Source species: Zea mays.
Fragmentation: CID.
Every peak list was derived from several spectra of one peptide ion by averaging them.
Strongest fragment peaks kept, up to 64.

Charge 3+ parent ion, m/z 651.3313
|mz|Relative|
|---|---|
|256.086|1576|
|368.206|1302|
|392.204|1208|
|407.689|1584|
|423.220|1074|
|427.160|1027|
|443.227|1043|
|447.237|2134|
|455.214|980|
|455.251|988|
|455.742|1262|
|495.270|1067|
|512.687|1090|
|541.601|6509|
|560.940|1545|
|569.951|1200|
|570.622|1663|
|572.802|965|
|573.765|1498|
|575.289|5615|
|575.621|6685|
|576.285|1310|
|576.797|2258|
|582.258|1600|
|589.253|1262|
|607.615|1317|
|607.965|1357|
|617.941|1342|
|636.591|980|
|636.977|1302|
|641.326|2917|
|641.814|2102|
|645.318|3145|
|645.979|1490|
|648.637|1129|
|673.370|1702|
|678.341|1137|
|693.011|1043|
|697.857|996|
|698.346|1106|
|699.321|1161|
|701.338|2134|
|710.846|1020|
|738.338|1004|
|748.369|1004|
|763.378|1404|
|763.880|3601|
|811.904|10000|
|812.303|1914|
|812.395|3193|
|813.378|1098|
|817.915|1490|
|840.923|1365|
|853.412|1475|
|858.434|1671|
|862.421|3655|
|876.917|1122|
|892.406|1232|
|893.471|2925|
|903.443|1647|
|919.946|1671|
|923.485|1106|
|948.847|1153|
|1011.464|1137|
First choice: IDTPMLESAAGPHTIVDGK [very high, 99%]
Modifications: none
Theoretical neutral mass: 1950.9721 Da
Intensity explained: 44%
Bond coverage: 8 of 18
Order not fixed by the main ion series: S8-A10, G11-K19
Peak assignments:
443.227,int TPML
541.601,y16³⁺
575.289,y17³⁺
575.621,y17³⁺ isotope
576.797,y12²⁺
641.326,y13²⁺
645.318,p-H2O³⁺
697.857,y14²⁺
763.378,y15²⁺
811.904,y16²⁺
812.395,y16²⁺ isotope
853.412,y17-H2O²⁺
862.421,y17²⁺
919.946,y18²⁺
923.485,y9
1011.464,b10-H2O